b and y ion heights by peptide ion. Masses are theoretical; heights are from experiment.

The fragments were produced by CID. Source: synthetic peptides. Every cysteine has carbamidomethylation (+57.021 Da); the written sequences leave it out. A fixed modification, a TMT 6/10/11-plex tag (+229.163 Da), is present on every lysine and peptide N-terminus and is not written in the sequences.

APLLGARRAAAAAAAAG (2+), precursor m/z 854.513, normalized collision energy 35
BEGIN PEAKS
1490.912[2] "b14"
1407.818[24] "y16"
1348.838[10] "b12"
1310.765[2] "y15"
1277.800[4] "b11"
1197.681[6] "y14"
1135.726[6] "b9"
1084.597[12] "y13"
1064.689[8] "b8"
1027.576[4] "y12"
956.538[4] "y11"
908.588[18] "b7"
816.997[100] "b16++"
800.437[42] "y10"
781.478[90] "b15++"
752.487[32] "b6"
745.959[80] "b14++"
710.441[48] "b13++"
704.413[62] "y16++"
681.450[28] "b5"
674.922[32] "b12++"
655.886[6] "y15++"
644.336[12] "y9"
639.404[22] "b11++"
624.428[24] "b4"
603.885[14] "b10++"
599.344[4] "y14++"
573.299[12] "y8"
568.367[8] "b9++"
542.802[6] "y13++"
532.848[10] "b8++"
514.291[12] "y12++"
511.344[30] "b3"
502.262[6] "y7"
431.225[4] "y6"
398.260[6] "b2"
360.188[4] "y5"
301.207[46] "b1"
END PEAKS

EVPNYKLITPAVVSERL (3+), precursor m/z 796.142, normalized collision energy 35
BEGIN PEAKS
1197.720[6] "y11"
1084.636[10] "y10"
1050.111[10] "b15++"
1014.606[13] "y16++"
985.590[3] "b14++"
971.552[17] "y9"
965.072[36] "y15++"
942.074[6] "b13++"
916.546[1] "y14++"
892.540[10] "b12++"
870.504[21] "y8"
859.524[4] "y13++"
843.006[7] "b11++"
832.440[2] "b5"
807.487[2] "b10++"
777.993[5] "y12++"
773.452[2] "y7"
758.961[100] "b9++"
708.437[29] "b8++"
702.414[3] "y6"
669.377[2] "b4"
651.895[17] "b7++"
603.346[2] "y5"
595.353[19] "b6++"
504.278[2] "y4"
458.281[11] "b2"
359.213[10] "b1"
288.203[2] "y2"
END PEAKS

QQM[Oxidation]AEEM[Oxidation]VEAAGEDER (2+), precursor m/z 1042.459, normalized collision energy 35
BEGIN PEAKS
1780.757[60] "b14"
1479.666[20] "b11"
1337.591[40] "b9"
1251.516[20] "y11"
1122.473[20] "y10"
975.438[20] "y9"
962.445[40] "b6"
876.369[40] "y8"
833.402[40] "b5"
747.327[100] "y7"
676.290[40] "y6"
605.253[40] "y5"
486.287[20] "b2"
358.229[20] "b1"
304.162[60] "y2"
END PEAKS

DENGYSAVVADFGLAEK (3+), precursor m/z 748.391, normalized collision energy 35
BEGIN PEAKS
1497.706[3] "b12"
1350.637[5] "b11"
1235.611[7] "b10"
1164.573[15] "b9"
1079.593[3] "y8"
1065.505[23] "b8"
1008.556[7] "y7"
966.437[10] "b7"
949.989[3] "y16++"
895.399[2] "b6"
893.529[7] "y6"
808.367[10] "b5"
718.403[5] "y12++"
689.440[16] "y4"
674.887[3] "y11++"
645.304[3] "b4"
639.369[2] "y10++"
589.835[5] "y9++"
588.283[3] "b3"
576.355[69] "y3"
540.300[2] "y8++"
505.318[100] "y2"
504.782[10] "y7++"
474.240[10] "b2"
447.268[3] "y6++"
376.276[57] "y1"
END PEAKS